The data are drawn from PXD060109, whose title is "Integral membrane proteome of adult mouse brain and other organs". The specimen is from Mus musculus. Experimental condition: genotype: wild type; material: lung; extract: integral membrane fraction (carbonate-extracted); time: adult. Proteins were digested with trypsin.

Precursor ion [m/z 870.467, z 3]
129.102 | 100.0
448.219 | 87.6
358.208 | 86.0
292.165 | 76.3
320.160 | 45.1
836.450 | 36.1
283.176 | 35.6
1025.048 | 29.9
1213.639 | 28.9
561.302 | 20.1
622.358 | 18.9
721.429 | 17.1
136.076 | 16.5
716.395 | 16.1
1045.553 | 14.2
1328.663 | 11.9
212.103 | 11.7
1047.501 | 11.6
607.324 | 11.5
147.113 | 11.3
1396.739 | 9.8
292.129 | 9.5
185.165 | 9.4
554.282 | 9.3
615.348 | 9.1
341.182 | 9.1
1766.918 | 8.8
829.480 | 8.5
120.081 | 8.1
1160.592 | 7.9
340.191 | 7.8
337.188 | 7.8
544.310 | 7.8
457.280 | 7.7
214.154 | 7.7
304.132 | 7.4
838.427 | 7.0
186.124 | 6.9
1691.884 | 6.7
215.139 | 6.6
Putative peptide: (cam)-VYQIPGKPEIVDPASELTASVPNK, favoured
Measured neutral mass: 2608.379 Da
Identified fragments: 129.102 a1, 136.076 immonium Y, 147.113 y1, 186.124 internal-GK, 212.103 internal-PN, 215.139 internal-LT, 283.176 internal-PGK, 292.129 internal-YQ, 292.165 a2, 320.160 b2, 341.182 y3-NH3, 358.208 y3, 448.219 b3, 457.280 y4, 544.310 y5, 554.282 internal-PEIVD, 561.302 b4, 607.324 y12++, 615.348 y6, 622.358 internal-PGKPEI, 716.395 y7, 829.480 y8, 1025.048 y20++, 1045.553 y10, 1213.639 y12, 1328.663 y13, 1396.739 b12, 1766.918 y17